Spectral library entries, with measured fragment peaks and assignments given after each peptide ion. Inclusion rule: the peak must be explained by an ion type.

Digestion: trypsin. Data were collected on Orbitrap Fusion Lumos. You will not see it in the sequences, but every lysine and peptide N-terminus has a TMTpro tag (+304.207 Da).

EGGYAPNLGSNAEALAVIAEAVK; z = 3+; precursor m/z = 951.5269
451.319	755	y1
550.386	475	y2
621.426	266	y3
711.364	195	b4
732.453	111	y4-18
750.468	231	y4
782.400	999	b5
821.503	323	y5
934.584	292	y6
993.493	283	b7
1033.658	148	y7
1106.573	394	b8
Certainty: 99%